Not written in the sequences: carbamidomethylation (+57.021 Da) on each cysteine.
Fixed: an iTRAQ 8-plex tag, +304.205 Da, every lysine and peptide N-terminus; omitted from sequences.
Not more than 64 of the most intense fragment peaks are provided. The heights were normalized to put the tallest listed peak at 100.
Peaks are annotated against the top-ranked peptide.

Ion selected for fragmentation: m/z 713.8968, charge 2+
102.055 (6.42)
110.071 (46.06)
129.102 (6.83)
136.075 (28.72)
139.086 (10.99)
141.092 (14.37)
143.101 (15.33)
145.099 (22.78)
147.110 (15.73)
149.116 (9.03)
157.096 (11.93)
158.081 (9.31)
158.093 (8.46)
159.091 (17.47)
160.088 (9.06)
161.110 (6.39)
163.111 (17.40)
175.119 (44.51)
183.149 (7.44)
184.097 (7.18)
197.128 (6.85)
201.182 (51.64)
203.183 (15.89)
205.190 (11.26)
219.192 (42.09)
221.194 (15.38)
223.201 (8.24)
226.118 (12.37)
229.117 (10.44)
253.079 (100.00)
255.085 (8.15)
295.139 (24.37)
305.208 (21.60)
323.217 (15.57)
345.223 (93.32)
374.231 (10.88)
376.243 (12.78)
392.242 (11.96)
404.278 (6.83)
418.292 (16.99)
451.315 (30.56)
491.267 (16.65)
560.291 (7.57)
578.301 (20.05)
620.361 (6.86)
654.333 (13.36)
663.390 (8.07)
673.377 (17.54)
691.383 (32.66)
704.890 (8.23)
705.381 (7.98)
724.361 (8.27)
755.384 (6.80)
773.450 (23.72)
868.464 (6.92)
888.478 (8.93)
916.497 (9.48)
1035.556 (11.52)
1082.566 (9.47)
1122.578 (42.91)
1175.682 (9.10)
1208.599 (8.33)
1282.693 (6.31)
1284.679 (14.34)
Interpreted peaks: y(1)-NH3 at 158.093; y(1) at 175.119; y(3) at 345.223; b(1) at 392.242; b(3) at 654.333; precursor-H2O 2+ at 704.890; precursor-NH3 2+ at 705.381; b(4) at 755.384; y(7) at 773.450; b(5) at 868.464; y(8) at 888.478; y(9) at 1035.556; b(7) at 1082.566
Rank 1: SFDTLVDGLR, near certain
Precursor mass error: +1.4 ppm
Bond coverage: 7 of 9
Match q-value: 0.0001
Protein match: Transmembrane protein 245 (C7M84_004490, A0A423TKD5)
Protein's organism: Penaeus vannamei
Measured neutral mass: 1425.779 Da
Specificity: one end was not made by the enzyme
Order not fixed by the main ion series: V6-D7, G8-L9

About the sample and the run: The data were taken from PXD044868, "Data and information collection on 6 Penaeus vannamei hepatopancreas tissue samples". Derived from Penaeus vannamei. Proteolysis was carried out with trypsin. MS instrument: Q Exactive HF.